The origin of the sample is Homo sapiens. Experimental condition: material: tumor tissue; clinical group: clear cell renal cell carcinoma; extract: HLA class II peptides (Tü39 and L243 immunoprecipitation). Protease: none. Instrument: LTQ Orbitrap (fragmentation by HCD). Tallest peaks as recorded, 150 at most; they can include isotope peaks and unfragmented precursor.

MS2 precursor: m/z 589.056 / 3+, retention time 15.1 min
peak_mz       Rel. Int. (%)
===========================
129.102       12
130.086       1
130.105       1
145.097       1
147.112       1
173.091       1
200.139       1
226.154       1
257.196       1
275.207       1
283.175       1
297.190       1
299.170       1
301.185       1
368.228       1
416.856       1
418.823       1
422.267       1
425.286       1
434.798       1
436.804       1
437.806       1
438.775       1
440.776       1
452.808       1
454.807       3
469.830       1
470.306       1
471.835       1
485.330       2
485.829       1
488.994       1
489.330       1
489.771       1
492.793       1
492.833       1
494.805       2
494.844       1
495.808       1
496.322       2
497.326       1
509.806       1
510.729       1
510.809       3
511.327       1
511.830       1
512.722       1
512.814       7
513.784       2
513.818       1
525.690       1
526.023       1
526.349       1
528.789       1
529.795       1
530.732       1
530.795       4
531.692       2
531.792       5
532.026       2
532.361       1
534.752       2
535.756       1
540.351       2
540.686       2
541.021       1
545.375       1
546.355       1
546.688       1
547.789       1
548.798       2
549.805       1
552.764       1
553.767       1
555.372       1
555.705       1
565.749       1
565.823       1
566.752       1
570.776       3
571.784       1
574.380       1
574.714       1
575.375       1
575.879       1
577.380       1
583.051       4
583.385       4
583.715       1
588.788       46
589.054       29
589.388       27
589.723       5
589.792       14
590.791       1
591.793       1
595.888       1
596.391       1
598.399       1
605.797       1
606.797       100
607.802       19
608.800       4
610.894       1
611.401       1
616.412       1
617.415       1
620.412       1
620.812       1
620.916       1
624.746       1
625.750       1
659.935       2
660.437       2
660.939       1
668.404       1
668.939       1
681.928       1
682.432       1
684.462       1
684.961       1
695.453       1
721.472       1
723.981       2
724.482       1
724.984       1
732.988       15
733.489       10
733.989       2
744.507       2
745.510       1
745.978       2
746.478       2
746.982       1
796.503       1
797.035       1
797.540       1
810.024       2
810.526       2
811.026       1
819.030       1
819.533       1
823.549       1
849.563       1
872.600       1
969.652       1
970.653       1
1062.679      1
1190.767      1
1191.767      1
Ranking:
#1 TAKPKAAKPKKAAAKKK - confident, 99%
PTMs: none
Calculated monoisotopic mass: 1764.1462 Da
Cleavages seen: 14 of 16
From protein: Histone H1.4 (H1-4, P10412)
Species: Homo sapiens
Observed mass: 1764.146 Da
Residues whose order the peaks leave open: none
Identified fragments:
129.10: y1-H2O+
130.09: y1-NH3+
130.11: y1-H2O+ iso1
145.10: a2+
147.11: y1+
173.09: b2+
257.20: y2-H2O+
275.21: y2+
283.18: b3-H2O+
301.19: b3+
436.80: y8++
485.33: y9++
485.83: y9++ iso1
488.99: y14+++
489.33: y14+++ iso1
511.33: b10++
511.83: b10++ iso1
531.69: y15+++
532.03: y15+++ iso1
532.36: y15+++ iso2
545.38: y5+
555.37: y16+++
555.71: y16+++ iso1
575.38: b11++
575.88: b11++ iso1
583.05: p-H2O+++
583.39: p-H2O+++ iso1
583.72: p-H2O+++ iso2
589.05: p+++
589.39: p+++ iso1
589.72: p+++ iso2
610.89: b12++
611.40: b12++ iso1
616.41: y6+
617.42: y6+ iso1
620.41: y12++
620.92: y12++ iso1
668.40: b7+
681.93: b14++
682.43: b14++ iso1
684.46: y13++
684.96: y13++ iso1
732.99: y14++
733.49: y14++ iso1
733.99: y14++ iso2
744.51: y7+
745.51: y7+ iso1
745.98: b15++
746.48: b15++ iso1
746.98: b15++ iso2
796.50: b8+
797.04: y15++
797.54: y15++ iso1
810.02: b16++
810.53: b16++ iso1
811.03: b16++ iso2
872.60: y8+
969.65: y9+
970.65: y9+ iso1